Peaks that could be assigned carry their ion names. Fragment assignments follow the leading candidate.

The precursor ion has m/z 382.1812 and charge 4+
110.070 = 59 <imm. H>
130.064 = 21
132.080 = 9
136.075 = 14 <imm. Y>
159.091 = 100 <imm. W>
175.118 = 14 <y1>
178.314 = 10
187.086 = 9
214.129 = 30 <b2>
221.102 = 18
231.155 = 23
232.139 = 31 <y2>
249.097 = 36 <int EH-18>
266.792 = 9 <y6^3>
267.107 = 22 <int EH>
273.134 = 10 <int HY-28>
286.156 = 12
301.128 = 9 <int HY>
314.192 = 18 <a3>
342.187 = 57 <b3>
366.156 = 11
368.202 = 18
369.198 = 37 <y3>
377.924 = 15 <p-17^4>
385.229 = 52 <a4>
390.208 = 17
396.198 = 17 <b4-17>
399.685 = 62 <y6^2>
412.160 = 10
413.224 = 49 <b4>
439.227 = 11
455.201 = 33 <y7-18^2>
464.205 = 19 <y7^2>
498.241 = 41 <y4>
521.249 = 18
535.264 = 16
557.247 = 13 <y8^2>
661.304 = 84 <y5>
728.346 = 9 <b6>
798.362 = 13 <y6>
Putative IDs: {"RGQAWEHYEHGR": "99%"}
Molecular formula: C66H92N24O19; Calculated monoisotopic mass: 1524.6971 Da; Precursor mass error: -0.9 ppm; Bond coverage: 10 of 11; Neutral mass: 1524.696 Da

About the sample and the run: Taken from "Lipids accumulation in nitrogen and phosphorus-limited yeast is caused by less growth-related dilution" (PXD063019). Species listed for the study: Yarrowia lipolytica and Rhodotorula toruloides. Sample details: strain: IFO0880; material: cells; method: label-free data-dependent acquisition, Orbitrap Fusion Lumos. The protease used was trypsin. Ion dissociation was performed by HCD.